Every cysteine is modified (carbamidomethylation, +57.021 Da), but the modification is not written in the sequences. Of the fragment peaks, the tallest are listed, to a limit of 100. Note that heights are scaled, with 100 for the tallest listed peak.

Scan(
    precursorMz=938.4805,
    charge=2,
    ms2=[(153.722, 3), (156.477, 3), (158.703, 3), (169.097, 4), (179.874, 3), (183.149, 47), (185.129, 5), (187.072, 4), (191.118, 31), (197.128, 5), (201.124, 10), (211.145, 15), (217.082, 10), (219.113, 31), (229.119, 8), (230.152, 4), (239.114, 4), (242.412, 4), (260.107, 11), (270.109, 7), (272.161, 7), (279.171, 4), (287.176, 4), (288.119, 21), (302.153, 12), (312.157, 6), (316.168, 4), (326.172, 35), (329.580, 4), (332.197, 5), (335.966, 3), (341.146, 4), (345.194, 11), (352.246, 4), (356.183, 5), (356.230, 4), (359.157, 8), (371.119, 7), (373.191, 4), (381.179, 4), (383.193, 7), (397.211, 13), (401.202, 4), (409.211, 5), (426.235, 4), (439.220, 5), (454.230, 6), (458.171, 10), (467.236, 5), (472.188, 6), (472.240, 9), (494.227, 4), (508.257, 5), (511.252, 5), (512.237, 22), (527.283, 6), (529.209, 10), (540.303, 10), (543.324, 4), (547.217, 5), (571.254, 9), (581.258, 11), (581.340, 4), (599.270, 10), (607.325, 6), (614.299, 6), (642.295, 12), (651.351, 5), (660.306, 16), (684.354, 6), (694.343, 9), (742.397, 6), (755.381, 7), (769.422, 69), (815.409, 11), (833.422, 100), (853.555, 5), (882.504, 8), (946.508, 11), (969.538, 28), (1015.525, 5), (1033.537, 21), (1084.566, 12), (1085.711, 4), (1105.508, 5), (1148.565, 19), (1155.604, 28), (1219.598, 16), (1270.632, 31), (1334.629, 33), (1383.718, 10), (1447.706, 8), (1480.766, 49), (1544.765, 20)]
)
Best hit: AFLPIDADSIPEVVRSM(ox)
Confidence: almost certain, 99%
Mods: oxidation on M17 | Explained intensity: 58% | Source protein: Vitellogenin-6 (vit-6, P18948) | Observed mass: 1874.946 Da | Specificity: one end was not made by the enzyme
Interpreted peaks:
| m/z | ion |
|---|---|
| 833.422 | y7 |
| 769.422 | y7-CH4SO |
| 1480.766 | y14-CH4SO |
| 326.172 | int PID |
| 1334.629 | y12 |
| 1270.632 | y12-CH4SO |
| 191.118 | a2 |
| 219.113 | b2 |
| 969.538 | y9-CH4SO |
| 1155.604 | y11-CH4SO |
| 512.237 | int PIDAD |
| 1033.537 | y9 |
| 1544.765 | y14 |
| 1148.565 | y10 |
| 1219.598 | y11 |
| 397.211 | int PIDA |
| 1084.566 | y10-CH4SO |
| 815.409 | y7-H2O |
| 946.508 | y8 |
| 1383.718 | y13-CH4SO |
| 599.270 | int PIDADS |
| 882.504 | y8-CH4SO |
| 1447.706 | y13 |
| 607.325 | y5 |
| 332.197 | b3 |
| 1015.525 | y9-H2O |
| 508.257 | y4 |
| 581.340 | int PEVVR |
| 543.324 | y5-CH4SO |

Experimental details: Derived from Caenorhabditis elegans. The study asks whether the disordered C-terminal domain of the synaptonemal complex protein SYP-4 carries phosphorylation sites that regulate meiotic crossovers in C. elegans. HA-tagged SYP-4 was immunoprecipitated from meiotic nuclei of synchronised young adults (three biological replicates; two trypsin-digested, one chymotrypsin-digested) and analysed for phosphosites. There are no treatment or genotype comparisons. Conditions of this sample: strain: syp-4::ha(ie29); gfp::cosa-1(meIs8); genotype: HA-tagged SYP-4, GFP-tagged COSA-1; material: meiotic nuclei from germline; time: young adult (48 hours after L1); medium: peptone-enriched nematode growth medium with E. coli OP50; treatment: bait: anti-HA antibody (SYP-4::HA); extract: anti-HA immunoprecipitation, in-gel digestion. The protein sample was treated with chymotrypsin for digestion.